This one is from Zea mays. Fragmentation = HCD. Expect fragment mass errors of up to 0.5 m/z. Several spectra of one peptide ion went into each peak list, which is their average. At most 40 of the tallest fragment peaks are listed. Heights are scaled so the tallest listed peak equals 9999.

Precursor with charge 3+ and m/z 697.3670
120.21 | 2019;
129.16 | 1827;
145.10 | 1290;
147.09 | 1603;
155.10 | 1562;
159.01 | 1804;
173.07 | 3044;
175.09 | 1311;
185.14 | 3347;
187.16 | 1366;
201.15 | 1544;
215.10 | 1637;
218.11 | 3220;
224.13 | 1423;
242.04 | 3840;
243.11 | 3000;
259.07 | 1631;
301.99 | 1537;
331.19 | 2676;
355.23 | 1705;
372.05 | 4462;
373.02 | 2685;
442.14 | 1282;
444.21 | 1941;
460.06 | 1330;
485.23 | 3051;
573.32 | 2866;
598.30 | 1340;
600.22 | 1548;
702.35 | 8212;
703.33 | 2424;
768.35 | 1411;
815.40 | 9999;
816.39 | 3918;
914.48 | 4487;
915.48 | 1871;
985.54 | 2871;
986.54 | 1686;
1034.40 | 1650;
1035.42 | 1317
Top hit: ATSLSSASVDDAAVIEELIAK (confident, 99%)
Mods: none
Elemental formula: C89H152N22O35
Calculated monoisotopic mass: 2089.0790 Da
Residues whose order the peaks leave open: A1-T2, S3-L4, S5-D11
Labelled peaks: 145.10: a2 | 147.09: y1 | 155.10: b2-H2O | 173.07: b2 | 187.16: b4++ | 201.15: y2-NH3 | 218.11: y2 | 242.04: b3-H2O | 331.19: y3 | 355.23: b4-H2O | 442.14: b5-H2O | 444.21: y4 | 460.06: b5 or b10++ | 573.32: y5 | 600.22: b7-H2O | 702.35: y6 | 703.33: y6 isotope | 815.40: y7 | 816.39: y7 isotope | 914.48: y8 | 915.48: y8 isotope | 985.54: y9 | 986.54: y9 isotope | 1034.40: b11 | 1035.42: b11 isotope